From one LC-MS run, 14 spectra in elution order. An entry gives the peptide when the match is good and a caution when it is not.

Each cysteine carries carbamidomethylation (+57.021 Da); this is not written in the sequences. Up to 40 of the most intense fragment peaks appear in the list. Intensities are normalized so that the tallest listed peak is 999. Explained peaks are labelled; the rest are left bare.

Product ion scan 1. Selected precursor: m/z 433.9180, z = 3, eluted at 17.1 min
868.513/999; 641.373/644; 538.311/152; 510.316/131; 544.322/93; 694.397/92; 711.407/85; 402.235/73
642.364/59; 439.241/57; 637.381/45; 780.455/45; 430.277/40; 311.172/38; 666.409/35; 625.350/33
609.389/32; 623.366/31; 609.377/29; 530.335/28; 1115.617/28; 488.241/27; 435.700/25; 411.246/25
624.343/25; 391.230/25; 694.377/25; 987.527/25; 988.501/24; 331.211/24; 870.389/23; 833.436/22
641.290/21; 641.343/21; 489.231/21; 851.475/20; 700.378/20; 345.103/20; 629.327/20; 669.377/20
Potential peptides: unassigned
Neutral mass: 1298.732 Da

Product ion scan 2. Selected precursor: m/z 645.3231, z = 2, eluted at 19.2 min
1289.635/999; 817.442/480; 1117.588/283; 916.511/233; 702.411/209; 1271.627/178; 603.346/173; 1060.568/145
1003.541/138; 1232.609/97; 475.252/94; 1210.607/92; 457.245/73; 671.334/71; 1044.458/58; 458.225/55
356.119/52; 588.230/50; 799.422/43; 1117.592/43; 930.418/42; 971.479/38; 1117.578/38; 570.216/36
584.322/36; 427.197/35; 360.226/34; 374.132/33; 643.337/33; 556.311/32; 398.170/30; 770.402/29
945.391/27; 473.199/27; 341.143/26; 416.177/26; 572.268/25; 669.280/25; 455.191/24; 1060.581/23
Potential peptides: unidentified
Neutral mass: 1288.632 Da
A peptide near this m/z would explain some peaks: GNGGSVDVKDNVK, charge 2, m/z 644.83; its peaks: 360.226: y_3+; 475.252: y_4+; 603.346: y_5+; 702.411: y_6+; 817.442: y_7+; 916.511: y_8+; 1003.541: y_9+; 1060.568: y_10+; 1117.588: y_11+

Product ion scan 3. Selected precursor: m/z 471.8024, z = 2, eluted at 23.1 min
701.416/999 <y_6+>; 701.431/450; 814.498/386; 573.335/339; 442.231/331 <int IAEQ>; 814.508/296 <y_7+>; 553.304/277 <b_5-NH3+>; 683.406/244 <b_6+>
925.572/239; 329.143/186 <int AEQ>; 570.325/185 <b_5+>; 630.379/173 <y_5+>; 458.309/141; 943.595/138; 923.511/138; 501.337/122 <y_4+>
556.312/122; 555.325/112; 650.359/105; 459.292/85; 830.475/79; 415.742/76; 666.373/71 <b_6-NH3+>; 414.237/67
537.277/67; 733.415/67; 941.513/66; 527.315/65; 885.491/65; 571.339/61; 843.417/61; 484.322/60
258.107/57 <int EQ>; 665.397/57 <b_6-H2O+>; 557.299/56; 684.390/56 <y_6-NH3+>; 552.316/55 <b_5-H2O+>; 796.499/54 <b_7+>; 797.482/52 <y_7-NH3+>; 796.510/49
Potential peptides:
* KIAEQIIK (confident, 99%)
Elemental formula: C43H79N11O12
Precursor error: -0.8 ppm
Explained intensity: 51%
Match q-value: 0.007
Neutral mass: 941.590 Da
Residues the ladder does not order: none

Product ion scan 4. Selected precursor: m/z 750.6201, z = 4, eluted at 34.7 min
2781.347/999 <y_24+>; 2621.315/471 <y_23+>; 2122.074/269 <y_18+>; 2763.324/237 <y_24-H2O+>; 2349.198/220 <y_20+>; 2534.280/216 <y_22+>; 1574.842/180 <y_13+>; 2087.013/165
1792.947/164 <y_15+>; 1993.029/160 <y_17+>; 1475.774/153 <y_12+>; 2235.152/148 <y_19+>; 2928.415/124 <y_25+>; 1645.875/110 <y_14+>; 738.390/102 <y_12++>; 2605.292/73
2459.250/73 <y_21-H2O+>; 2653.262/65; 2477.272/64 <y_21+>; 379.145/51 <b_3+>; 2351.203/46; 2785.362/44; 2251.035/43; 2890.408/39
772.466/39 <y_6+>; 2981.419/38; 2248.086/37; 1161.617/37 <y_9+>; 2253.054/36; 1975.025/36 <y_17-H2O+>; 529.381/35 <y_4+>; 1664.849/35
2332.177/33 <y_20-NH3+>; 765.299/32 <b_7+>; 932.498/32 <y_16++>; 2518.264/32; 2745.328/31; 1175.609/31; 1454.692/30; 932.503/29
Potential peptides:
* AFCSGQNLEEAFAVGKEHHDQDIIRK (confident, 99%)
Elemental formula: C129H199N39O42S
Precursor error: +5.2 ppm
Explained intensity: 84%
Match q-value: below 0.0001
Source protein: Enoyl-CoA hydratase (D1632_04580, A0A3M7LEN0)
Residues: 61-86
Neutral mass: 2998.451 Da
Residues the ladder does not order: G15-E17, H18-D20, Q21-D22, I23-K26

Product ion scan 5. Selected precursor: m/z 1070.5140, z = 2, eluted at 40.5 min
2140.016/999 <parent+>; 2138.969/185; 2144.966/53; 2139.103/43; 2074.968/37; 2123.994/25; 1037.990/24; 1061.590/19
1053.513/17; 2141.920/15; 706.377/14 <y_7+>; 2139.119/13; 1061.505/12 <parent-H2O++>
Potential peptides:
* VTMQNLFHDGGFSSSGVTQK (tentative, 60%)
Neutral mass: 2139.013 Da

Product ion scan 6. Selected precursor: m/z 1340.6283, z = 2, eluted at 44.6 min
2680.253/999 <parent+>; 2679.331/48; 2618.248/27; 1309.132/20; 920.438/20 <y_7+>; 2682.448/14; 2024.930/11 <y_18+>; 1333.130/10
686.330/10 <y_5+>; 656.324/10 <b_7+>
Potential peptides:
* AGDADIIVAGGMENM(ox)SLVPHYYNAR (doubtful, 30%)
* AGDADIIVAGGM(ox)ENMSLVPHYYNAR (doubtful, 30%)
Same sequence; the site is what is uncertain.
Neutral mass: 2679.242 Da

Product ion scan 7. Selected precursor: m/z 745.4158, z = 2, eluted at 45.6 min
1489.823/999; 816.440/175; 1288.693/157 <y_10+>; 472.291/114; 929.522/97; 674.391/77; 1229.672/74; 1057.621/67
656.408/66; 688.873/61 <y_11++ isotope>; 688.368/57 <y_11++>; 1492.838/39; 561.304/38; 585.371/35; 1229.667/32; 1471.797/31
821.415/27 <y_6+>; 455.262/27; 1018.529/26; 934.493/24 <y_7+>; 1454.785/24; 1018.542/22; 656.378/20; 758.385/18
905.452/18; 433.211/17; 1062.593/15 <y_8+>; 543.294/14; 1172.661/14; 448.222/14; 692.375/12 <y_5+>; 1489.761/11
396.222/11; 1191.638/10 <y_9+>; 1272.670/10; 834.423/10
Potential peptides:
* ISPEKLEQLFER selected as M+1 (fairly confident, 90%)
Elemental formula: C67H109N17O21
Explained intensity: 15%
Neutral mass: 1488.817 Da (M+1 peak)
Residues the ladder does not order: Q8-R12

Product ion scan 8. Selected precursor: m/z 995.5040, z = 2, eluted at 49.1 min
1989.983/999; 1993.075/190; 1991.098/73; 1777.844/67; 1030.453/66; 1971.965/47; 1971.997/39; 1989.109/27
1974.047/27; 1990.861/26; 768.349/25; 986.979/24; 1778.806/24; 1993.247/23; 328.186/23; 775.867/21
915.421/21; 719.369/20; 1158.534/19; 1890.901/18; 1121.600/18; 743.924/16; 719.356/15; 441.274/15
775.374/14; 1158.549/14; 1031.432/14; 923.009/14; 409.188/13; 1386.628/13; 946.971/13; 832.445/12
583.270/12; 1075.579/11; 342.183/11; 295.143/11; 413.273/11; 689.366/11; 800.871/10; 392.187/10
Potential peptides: no confident match
Neutral mass: 1988.993 Da

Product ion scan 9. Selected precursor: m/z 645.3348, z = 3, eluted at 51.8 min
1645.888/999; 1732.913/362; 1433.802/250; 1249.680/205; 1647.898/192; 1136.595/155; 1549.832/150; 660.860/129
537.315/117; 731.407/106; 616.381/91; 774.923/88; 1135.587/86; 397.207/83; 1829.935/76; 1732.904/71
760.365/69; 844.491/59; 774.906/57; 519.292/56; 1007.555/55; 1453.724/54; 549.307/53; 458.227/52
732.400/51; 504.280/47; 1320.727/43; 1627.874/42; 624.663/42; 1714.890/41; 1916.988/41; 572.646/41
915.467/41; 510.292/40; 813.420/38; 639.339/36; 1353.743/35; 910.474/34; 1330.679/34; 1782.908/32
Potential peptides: no reliable match
Neutral mass: 1932.983 Da

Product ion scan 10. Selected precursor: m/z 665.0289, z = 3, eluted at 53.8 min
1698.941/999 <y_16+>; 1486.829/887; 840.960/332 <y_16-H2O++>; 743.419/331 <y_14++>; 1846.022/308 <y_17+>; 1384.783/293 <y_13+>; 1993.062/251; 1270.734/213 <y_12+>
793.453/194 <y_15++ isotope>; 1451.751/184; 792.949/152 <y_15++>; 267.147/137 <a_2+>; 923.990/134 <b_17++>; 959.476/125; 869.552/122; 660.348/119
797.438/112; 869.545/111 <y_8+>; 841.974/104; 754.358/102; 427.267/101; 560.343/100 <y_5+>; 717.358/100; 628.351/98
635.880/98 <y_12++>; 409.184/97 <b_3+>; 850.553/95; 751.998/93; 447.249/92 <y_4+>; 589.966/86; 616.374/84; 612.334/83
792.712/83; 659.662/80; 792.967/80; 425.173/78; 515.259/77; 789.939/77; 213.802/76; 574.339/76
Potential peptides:
* FFNVTNTGDKPLVLSNVK (confident, 99%)
Elemental formula: C91H145N23O27
Precursor error: -1.6 ppm
Explained intensity: 52%
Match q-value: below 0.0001
Neutral mass: 1992.065 Da
Residues the ladder does not order: T7-K10, P11-V13, S15-V17

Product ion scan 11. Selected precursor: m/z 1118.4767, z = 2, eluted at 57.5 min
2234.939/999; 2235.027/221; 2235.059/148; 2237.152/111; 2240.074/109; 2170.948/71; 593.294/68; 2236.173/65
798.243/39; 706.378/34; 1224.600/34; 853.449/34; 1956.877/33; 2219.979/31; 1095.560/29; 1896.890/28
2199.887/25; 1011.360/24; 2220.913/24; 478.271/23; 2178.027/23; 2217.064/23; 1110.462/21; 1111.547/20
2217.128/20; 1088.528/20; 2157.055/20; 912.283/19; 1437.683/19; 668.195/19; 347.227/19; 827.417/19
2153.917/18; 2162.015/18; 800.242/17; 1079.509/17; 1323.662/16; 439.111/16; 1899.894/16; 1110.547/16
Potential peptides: none found
Neutral mass: 2234.939 Da
A peptide near this m/z would explain some peaks: M(ox)MCNNMNVEQNFLDMISK, charge 2, m/z 1117.97; its peaks: 347.227: y_3+; 439.111: b_3+; 478.271: y_4+; 593.294: y_5+; 706.378: y_6+; 798.243: b_6+; 853.449: y_7+; 912.283: b_7+; 1224.600: y_10+; 1323.662: y_11+

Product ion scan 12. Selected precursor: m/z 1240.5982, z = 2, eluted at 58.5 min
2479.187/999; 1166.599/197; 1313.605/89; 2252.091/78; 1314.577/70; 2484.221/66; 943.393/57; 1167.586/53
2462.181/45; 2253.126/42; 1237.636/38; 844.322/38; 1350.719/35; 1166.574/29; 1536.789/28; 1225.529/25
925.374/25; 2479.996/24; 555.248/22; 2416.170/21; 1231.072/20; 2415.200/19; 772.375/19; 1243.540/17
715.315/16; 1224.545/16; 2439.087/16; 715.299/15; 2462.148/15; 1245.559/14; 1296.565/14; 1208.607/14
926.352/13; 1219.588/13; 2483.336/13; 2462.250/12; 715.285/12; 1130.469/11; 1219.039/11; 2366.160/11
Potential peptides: unassigned
Neutral mass: 2479.182 Da
A peptide near this m/z would explain some peaks: NNPTQCEVWIAPPSLYLMM(ox)AK, charge 2, m/z 1240.09; its peaks: 715.285: b_6+; 772.375: y_6+; 844.322: b_7+; 943.393: b_8+; 1166.599: y_10+; 1237.636: y_11+; 1350.719: y_12+; 1536.789: y_13+

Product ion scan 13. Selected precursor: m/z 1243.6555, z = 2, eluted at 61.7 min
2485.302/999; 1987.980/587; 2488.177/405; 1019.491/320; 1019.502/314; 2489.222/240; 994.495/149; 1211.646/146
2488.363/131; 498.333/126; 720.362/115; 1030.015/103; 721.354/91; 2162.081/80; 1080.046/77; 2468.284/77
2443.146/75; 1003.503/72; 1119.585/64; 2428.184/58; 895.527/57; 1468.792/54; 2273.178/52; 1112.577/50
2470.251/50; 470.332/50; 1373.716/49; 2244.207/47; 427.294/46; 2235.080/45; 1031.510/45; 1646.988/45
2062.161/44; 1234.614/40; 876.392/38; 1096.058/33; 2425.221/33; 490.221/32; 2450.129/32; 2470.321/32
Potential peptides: unknown
Neutral mass: 2485.296 Da
A peptide near this m/z would explain some peaks: TLIVAPQTAGCVGVVPM(ox)QCLQVK, charge 2, m/z 1243.15; its peaks: 427.294: b_4+; 895.527: b_9+; 1019.502: y_8+; 1112.577: b_11+; 1211.646: b_12+; 1987.980: y_18+

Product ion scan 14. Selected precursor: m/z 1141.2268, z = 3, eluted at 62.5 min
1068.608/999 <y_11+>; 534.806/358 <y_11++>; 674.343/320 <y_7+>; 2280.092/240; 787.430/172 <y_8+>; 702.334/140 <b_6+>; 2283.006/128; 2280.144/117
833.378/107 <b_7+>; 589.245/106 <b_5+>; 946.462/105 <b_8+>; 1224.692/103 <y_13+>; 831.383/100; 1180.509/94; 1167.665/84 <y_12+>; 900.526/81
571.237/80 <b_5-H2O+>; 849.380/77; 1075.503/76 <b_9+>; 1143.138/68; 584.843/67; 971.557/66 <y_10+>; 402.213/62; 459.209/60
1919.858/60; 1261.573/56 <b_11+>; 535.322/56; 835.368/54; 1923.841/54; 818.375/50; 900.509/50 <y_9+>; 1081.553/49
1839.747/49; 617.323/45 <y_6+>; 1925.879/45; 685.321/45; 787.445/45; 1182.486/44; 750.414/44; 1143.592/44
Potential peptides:
* MIPCSLMLEGEYGQSDICLGVPAIIGANGVEK (fairly confident, 90%)
Elemental formula: C147H241N37O48S4
Precursor error: +4.3 ppm
Explained intensity: 62%
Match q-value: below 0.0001
Source protein: Malate dehydrogenase (D1631_07460, A0A3M7LBH1)
Residues: 247-278
Neutral mass: 3420.659 Da
Residues the ladder does not order: M1-S5, G10-E11, Y12-L19, A27-K32

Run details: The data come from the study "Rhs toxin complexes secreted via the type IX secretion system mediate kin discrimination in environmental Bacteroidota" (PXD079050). Material from Chryseobacterium nematophagum was analysed. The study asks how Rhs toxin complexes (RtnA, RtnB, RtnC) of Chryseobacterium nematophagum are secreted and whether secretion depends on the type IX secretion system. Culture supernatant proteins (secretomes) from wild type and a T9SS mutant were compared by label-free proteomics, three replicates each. Recorded for this sample: material: culture supernatant (secreted proteins); time: overnight culture; extract: TCA precipitation. Peptides were generated by digestion with trypsin. Measurements were performed with timsTOF HT as the instrument.